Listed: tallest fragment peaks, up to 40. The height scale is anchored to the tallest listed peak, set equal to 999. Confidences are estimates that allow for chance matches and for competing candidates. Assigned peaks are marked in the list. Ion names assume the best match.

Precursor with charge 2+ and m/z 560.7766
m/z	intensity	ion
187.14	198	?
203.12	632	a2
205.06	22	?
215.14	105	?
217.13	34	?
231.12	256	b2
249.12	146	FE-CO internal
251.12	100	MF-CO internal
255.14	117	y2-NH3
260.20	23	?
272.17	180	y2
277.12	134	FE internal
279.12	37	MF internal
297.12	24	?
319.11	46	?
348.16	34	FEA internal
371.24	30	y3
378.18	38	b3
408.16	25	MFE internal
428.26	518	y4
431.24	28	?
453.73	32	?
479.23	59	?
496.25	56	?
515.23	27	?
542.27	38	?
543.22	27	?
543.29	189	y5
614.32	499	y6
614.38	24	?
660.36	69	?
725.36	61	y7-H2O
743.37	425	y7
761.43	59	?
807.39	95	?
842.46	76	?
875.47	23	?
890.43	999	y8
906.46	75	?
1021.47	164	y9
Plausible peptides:
- VMFEADGVPR: 99%
Calculated mass: 1119.5383 Da; Share of listed intensity explained: 80%; Protein: Large ribosomal subunit protein uL16 (rplP, Q8KAH9); Protein positions: 102-111

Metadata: Source organism: Chlorobaculum tepidum TLS. Sample conditions: material: whole cell lysate; time: 20 hours post incubation. Digestion enzyme: trypsin. Fragmentation | HCD.